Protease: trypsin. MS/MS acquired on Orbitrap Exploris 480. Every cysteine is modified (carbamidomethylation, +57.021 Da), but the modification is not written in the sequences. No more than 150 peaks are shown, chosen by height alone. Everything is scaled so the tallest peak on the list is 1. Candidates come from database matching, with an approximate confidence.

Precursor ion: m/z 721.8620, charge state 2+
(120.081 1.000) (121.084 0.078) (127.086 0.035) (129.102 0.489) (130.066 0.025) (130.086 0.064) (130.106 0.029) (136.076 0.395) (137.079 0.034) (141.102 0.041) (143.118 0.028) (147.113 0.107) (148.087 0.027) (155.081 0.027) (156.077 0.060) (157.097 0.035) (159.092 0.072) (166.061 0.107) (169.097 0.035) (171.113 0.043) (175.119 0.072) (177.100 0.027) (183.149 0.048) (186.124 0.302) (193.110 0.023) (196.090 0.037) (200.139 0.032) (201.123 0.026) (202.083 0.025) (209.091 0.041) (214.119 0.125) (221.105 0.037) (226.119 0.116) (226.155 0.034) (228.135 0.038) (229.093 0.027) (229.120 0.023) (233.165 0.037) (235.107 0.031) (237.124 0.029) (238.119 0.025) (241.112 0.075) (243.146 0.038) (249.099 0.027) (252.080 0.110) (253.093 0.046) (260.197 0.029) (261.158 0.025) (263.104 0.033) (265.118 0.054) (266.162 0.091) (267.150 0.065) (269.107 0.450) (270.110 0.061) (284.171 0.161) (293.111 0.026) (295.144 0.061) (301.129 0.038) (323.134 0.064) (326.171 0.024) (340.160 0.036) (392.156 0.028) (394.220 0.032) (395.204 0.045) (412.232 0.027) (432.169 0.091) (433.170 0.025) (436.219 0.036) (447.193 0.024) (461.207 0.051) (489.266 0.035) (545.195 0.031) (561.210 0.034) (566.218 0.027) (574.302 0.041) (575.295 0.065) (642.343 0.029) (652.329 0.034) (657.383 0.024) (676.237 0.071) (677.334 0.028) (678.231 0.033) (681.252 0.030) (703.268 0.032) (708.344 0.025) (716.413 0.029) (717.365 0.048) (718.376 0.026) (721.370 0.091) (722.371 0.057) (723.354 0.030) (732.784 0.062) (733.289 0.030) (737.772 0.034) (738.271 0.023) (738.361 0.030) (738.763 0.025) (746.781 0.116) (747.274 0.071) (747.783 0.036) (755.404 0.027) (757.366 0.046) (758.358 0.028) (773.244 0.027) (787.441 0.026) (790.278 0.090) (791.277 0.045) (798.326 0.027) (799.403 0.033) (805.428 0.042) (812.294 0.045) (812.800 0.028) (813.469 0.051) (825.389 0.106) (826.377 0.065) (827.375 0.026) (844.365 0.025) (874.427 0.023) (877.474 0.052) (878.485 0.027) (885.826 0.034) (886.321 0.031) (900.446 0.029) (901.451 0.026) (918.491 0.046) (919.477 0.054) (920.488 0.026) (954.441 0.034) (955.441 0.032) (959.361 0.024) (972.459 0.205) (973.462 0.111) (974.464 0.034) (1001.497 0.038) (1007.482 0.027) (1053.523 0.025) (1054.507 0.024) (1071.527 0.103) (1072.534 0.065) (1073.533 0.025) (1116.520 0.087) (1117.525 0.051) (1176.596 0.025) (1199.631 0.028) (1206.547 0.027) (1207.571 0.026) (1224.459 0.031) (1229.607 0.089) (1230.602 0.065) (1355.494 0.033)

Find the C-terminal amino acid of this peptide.
Lysine (K)

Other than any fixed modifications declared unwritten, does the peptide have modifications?
None to report.

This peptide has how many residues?
12 residues long.

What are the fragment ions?
imm(F) = 120.08, imm(F) iso1 = 121.08, y1-H2O+ = 129.10, y1-NH3+ = 130.09, y1-H2O+ iso1 = 130.11, imm(Y) = 136.08, imm(Y) iso1 = 137.08, y1+ = 147.11, a2+ = 186.12, b2+ = 214.12, y2+ = 260.20, y4+ = 489.27, y5+ = 652.33, y6+ = 799.40, y7+ = 900.45, y7+ iso1 = 901.45, y8+ = 1001.50, y9+ = 1116.52, y9+ iso1 = 1117.53, y10+ = 1229.61, y10+ iso1 = 1230.60

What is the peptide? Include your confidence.
NVIDTTFYNDIK [99%]

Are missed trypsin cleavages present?
There are none.

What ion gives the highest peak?
You are looking at imm(F) at m/z 120.081, which corresponds to the immonium ion of phenylalanine.

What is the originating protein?
Apolipoprotein Ba (apoba, A0A8C4DSJ0), residues 2459 to 2470.